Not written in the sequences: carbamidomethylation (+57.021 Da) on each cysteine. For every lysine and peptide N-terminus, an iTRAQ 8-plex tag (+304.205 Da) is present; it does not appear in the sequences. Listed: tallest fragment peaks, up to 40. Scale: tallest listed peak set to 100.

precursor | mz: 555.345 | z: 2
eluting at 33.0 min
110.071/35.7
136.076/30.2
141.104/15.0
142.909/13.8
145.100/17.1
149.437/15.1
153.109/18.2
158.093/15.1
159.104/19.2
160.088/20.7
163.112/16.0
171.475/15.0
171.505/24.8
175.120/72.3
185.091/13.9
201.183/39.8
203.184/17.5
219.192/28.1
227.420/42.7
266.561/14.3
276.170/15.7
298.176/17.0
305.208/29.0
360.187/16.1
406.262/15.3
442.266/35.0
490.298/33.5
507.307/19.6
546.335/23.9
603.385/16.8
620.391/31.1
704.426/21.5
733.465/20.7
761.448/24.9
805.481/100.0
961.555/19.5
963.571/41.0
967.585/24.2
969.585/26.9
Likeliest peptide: TTILTTR
Confidence: almost certain
PTMs: only the fixed ones; Matched intensity: 30%; Neutral mass: 1108.675 Da; Cleavage: one end was not made by the enzyme; Stretches of unproven order: none
Peak identities:
m/z 158.093: y1-NH3
m/z 175.120: y1
m/z 276.170: y2
m/z 360.187: y3-NH3
m/z 406.262: b1
m/z 490.298: y4
m/z 507.307: b2
m/z 546.335: precursor-H2O++
m/z 603.385: y5
m/z 620.391: b3
m/z 704.426: y6
m/z 733.465: b4

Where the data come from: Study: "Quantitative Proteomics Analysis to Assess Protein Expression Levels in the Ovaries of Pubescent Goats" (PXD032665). The sample was prepared from Capra hircus. The sample: strain: Anhui white goat; material: ovary; itraq mix: prepubertal and pubertal ovaries. The proteins had been digested by trypsin. MS/MS acquired on Q Exactive HF.